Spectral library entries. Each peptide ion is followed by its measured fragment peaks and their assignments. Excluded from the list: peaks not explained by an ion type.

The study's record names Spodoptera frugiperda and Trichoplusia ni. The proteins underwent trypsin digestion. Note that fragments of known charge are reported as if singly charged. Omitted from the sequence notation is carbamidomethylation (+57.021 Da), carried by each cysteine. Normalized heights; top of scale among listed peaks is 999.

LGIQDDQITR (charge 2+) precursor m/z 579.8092
143.12 619 a2+
171.11 420 b2+
175.12 290 y1+
242.15 239 internal IQ
244.09 111 internal QD
259.14 59 y2-NH3+
276.17 289 y2+
284.20 70 b3+
299.17 42 internal GIQ
359.12 118 internal QDD
389.25 143 y3+
500.28 72 y4-NH3+
517.31 486 y4+
615.31 50 y5-NH3+
632.33 470 y5+
747.36 817 y6+
857.41 426 y7-H2O+
858.39 385 y7-NH3+
875.42 999 y7+
988.50 112 y8+
1028.50 67 y9-NH3+
1045.52 508 y9+
Probability correct: 0.99

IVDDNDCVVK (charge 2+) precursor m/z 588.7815
129.10 245 y1-H2O+
130.09 83 y1-NH3+
147.11 137 y1+
185.16 999 a2+
187.11 136 internal VD-CO
213.16 187 b2+
215.10 34 internal VD
230.08 37 internal DN
246.18 92 y2+
260.11 46 internal CV
345.10 51 internal DDN
345.25 57 y3+
460.13 118 internal DDND
505.28 119 y4+
620.31 36 y5+
849.38 108 y7+
964.40 404 y8+
1063.47 124 y9+
Probability correct: 0.99